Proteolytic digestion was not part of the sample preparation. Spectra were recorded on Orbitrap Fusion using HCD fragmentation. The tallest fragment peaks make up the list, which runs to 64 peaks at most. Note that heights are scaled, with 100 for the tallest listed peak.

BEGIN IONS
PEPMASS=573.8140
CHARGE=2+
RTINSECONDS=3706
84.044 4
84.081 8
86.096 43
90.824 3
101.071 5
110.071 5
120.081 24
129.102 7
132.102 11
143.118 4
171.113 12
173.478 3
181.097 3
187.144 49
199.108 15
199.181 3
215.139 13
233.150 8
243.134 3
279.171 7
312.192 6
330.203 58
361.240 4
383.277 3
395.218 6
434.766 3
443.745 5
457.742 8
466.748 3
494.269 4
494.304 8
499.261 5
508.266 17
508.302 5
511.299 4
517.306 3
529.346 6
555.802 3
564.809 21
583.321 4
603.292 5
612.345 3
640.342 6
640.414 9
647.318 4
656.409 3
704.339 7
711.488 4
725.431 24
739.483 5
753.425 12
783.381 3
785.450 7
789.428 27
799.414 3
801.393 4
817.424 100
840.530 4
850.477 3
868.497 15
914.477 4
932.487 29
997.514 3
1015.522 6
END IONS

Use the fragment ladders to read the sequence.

The neutral mass is 1145.613 Da for the 2+ precursor at m/z 573.8140.

y ladder, read from the C-terminal end, beginning with water plus a proton (19.018):
y1 132.102: +113.084 = L/I
y2 233.150: +101.048 = T
y3 330.203: +97.053 = P
y? 656.409: +326.206 = a stretch that the mass alone does not identify
y? 785.450: +129.041 = E
y? 932.487: +147.037 = M(+15.99)
Remainder from the last y ion to MH+: 214.13 = a mass that would fit L/I + T

b series | from N-terminus | start H+ (1.007):
b2 215.139: +214.132 = a mass that would fit L/I + T
b? 647.318: +432.179 = a stretch that the mass alone does not identify
b? 704.339: +57.021 = G
b? 817.424: +113.085 = L/I
b? 914.477: +97.053 = P
b? 1015.522: +101.045 = T
The gap from the last b ion to the whole peptide (MH+, less water) is 113.09, which corresponds to L/I

From b 647.318, y 656.409 and the neutral mass: 156.10 = R

These steps get as far as [gap 214.132]M[+15.9949]ERGLPTL, leaving the gaps open. Mass does not tell L from I, so L stands for either.

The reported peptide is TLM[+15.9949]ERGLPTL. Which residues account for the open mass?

214.132: TL, 214.132 by calculation
The whole peptide comes to 1145.611 Da, against 1145.613 measured.

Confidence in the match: 0.99
Assigned peaks: imm. E-H2O at 84.044, imm. L/I at 86.096, y_1 at 132.102, int(GL-CO) at 143.118, int(GL) at 171.113, int(PT-H2O) at 181.097, a_2 at 187.144, int(PT) at 199.108, b_2 at 215.139, y_2 at 233.150, y_3-H2O at 312.192, y_3 at 330.203, b_8 2+ at 457.742, y_8 2+ at 466.748, b_9-H2O 2+ at 499.261, b_9 2+ at 508.266, precursor-H2O 2+ at 564.809, b_5-CH4SO at 583.321, b_6-CH4SO at 640.342, b_5 at 647.318, y_6 at 656.409, b_6 at 704.339, b_7-CH4SO at 753.425, y_7 at 785.450, a_7 at 789.428, b_7-H2O at 799.414, b_7 at 817.424, b_8-CH4SO at 850.477, b_8 at 914.477, y_8 at 932.487, b_9-H2O at 997.514, b_9 at 1015.522